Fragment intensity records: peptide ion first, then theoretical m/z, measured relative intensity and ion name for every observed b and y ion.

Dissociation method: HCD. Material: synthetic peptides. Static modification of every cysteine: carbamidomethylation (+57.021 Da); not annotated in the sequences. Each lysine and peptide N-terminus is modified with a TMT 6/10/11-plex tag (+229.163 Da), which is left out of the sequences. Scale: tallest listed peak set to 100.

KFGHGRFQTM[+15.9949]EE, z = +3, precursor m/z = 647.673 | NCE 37
    148.060 ... 100.0 = y1
    277.103 ... 6.5 = y2
    294.218 ... 45.5 = b1²⁺
    367.752 ... 20.8 = b2²⁺
    396.263 ... 36.4 = b3²⁺
    424.138 ... 9.1 = y3
    464.792 ... 53.2 = b4²⁺
    493.303 ... 19.5 = b5²⁺
    571.353 ... 18.2 = b6²⁺
    587.428 ... 19.5 = b1
    644.888 ... 32.5 = b7²⁺
    708.917 ... 35.1 = b8²⁺
    759.441 ... 29.9 = b9²⁺
    832.958 ... 7.8 = b10²⁺

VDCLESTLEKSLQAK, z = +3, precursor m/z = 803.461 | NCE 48
    329.239 ... 43.0 = b1
    376.276 ... 62.0 = y1
    444.266 ... 100.0 = b2
    447.313 ... 39.0 = y2
    566.876 ... 6.0 = y6²⁺
    575.371 ... 18.0 = y3
    604.296 ... 46.0 = b3
    688.456 ... 12.0 = y4
    717.380 ... 19.0 = b4
    738.464 ... 2.0 = y9²⁺
    775.488 ... 17.0 = y5
    817.447 ... 3.0 = b10²⁺
    846.423 ... 24.0 = b5
    860.963 ... 2.0 = b11²⁺
    933.455 ... 12.0 = b6
    1034.503 ... 8.0 = b7
    1147.587 ... 4.0 = b8
    1276.629 ... 5.0 = b9

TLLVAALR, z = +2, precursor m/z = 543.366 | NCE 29
    175.119 ... 100.0 = y1
    288.203 ... 4.0 = y2
    331.218 ... 28.0 = b1
    359.240 ... 3.0 = y3
    430.277 ... 4.0 = y4
    444.302 ... 10.0 = b2
    529.346 ... 9.0 = y5
    557.386 ... 14.0 = b3
    642.430 ... 10.0 = y6
    656.454 ... 14.0 = b4
    727.492 ... 17.0 = b5
    755.514 ... 12.0 = y7
    798.529 ... 28.0 = b6
    911.613 ... 15.0 = b7

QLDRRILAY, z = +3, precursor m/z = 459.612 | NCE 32
    182.081 ... 43.0 = y1
    253.118 ... 14.0 = y2
    358.229 ... 14.0 = b1
    366.202 ... 1.0 = y3
    371.724 ... 3.0 = b4²⁺
    396.248 ... 100.0 = y6²⁺
    449.775 ... 7.0 = b5²⁺
    453.761 ... 2.0 = y7²⁺
    471.313 ... 7.0 = b2
    506.317 ... 2.0 = b6²⁺
    510.303 ... 4.0 = y8²⁺
    562.859 ... 7.0 = b7²⁺
    586.340 ... 77.0 = b3
    598.377 ... 5.0 = b8²⁺
    635.388 ... 4.0 = y5
    791.489 ... 2.0 = y6

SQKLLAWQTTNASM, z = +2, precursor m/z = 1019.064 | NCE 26
    150.058 ... 2.0 = y1
    237.090 ... 4.0 = y2
    317.202 ... 3.0 = b1
    422.170 ... 3.0 = y4
    445.261 ... 3.0 = b2
    523.218 ... 5.0 = y5
    624.266 ... 12.0 = y6
    643.405 ... 9.0 = b7²⁺
    707.435 ... 25.0 = b8²⁺
    752.324 ... 7.0 = y7
    757.958 ... 27.0 = b9²⁺
    802.519 ... 7.0 = b3
    808.482 ... 28.0 = b10²⁺
    865.504 ... 57.0 = b11²⁺
    901.022 ... 100.0 = b12²⁺
    915.603 ... 7.0 = b4
    938.404 ... 8.0 = y8
    944.538 ... 54.0 = b13²⁺
    1009.441 ... 4.0 = y9
    1028.687 ... 18.0 = b5
    1099.724 ... 22.0 = b6
    1285.803 ... 9.0 = b7
    1413.862 ... 4.0 = b8

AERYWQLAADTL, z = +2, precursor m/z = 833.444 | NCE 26
    233.150 ... 5.0 = y2
    301.207 ... 1.0 = b1
    348.177 ... 1.0 = y3
    419.214 ... 1.0 = y4
    430.250 ... 2.0 = b2
    490.251 ... 2.0 = y5
    532.280 ... 3.0 = b6²⁺
    586.351 ... 1.0 = b3
    588.822 ... 7.0 = b7²⁺
    603.335 ... 1.0 = y6
    624.340 ... 15.0 = b8²⁺
    659.859 ... 15.0 = b9²⁺
    717.372 ... 100.0 = b10²⁺
    731.393 ... 1.0 = y7
    767.896 ... 35.0 = b11²⁺
    935.494 ... 1.0 = b5
    1063.552 ... 2.0 = b6
    1176.636 ... 3.0 = b7
    1236.637 ... 1.0 = y10
    1247.673 ... 2.0 = b8
    1318.711 ... 2.0 = b9
    1433.737 ... 1.0 = b10

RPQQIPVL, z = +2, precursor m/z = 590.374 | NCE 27
    132.102 ... 2.0 = y1
    231.170 ... 3.0 = y2
    328.223 ... 52.0 = y3
    370.224 ... 9.0 = b4²⁺
    386.271 ... 11.0 = b1
    426.766 ... 52.0 = b5²⁺
    441.307 ... 4.0 = y4
    475.293 ... 34.0 = b6²⁺
    524.827 ... 100.0 = b7²⁺
    569.366 ... 2.0 = y5
    611.383 ... 2.0 = b3
    739.441 ... 4.0 = b4
    852.525 ... 36.0 = b5
    1048.646 ... 2.0 = b7

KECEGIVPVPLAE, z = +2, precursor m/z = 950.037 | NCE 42
    148.060 ... 21.2 = y1
    219.098 ... 36.5 = y2
    332.182 ... 11.5 = y3
    429.234 ... 42.3 = y4
    587.428 ... 23.1 = b1
    588.328 ... 100.0 = b6²⁺
    637.863 ... 38.5 = b7²⁺
    716.471 ... 11.5 = b2
    876.501 ... 3.8 = b3
    1005.544 ... 17.3 = b4
    1062.565 ... 51.9 = b5
    1175.649 ... 28.8 = b6
    1274.718 ... 9.6 = b7

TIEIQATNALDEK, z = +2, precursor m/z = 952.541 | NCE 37
    331.218 ... 45.0 = b1
    376.276 ... 35.0 = y1
    444.302 ... 29.0 = b2
    505.318 ... 71.0 = y2
    573.345 ... 100.0 = b3
    620.345 ... 25.0 = y3
    686.429 ... 36.0 = b4
    733.429 ... 16.0 = y4
    804.466 ... 13.0 = y5
    814.487 ... 40.0 = b5
    885.524 ... 20.0 = b6
    918.509 ... 13.0 = y6
    986.572 ... 10.0 = b7
    1019.557 ... 17.0 = y7
    1090.594 ... 19.0 = y8
    1100.615 ... 10.0 = b8
    1171.652 ... 11.0 = b9
    1218.653 ... 13.0 = y9
    1284.736 ... 4.0 = b10
    1331.737 ... 10.0 = y10
    1399.763 ... 10.0 = b11
    1460.779 ... 7.0 = y11
    1528.806 ... 2.0 = b12
    1573.864 ... 3.0 = y12